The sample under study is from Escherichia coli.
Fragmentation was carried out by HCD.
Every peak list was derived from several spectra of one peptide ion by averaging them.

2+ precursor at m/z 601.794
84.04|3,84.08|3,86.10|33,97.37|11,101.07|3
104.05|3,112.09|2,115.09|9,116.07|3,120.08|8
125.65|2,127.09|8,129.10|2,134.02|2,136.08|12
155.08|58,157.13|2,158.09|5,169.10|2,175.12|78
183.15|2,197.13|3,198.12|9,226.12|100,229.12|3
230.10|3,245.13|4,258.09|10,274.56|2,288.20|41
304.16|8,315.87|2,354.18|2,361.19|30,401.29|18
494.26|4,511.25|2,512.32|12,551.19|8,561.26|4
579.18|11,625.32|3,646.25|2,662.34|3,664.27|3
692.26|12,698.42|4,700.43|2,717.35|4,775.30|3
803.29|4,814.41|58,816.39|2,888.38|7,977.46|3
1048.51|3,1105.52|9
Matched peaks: [(226.12, "b3"), (175.12, "y1"), (155.08, "b2"), (814.41, "y8"), (136.08, "imm(Y)"), (1105.52, "y11"), (198.12, "a3"), (127.09, "a2"), (304.16, "y2"), (158.09, "y1-NH3"), (717.35, "y7"), (561.26, "y5"), (1048.51, "y10"), (84.04, "imm(E-H2O)"), (977.46, "y9"), (112.09, "imm(R-NH3)"), (511.25, "internal PGVGAE")]
Best hit: PGAYPGVGAEER (near certain)
Modified residues: none; Explained intensity: 56%; Order taken from the database: G6-V7, G8-E10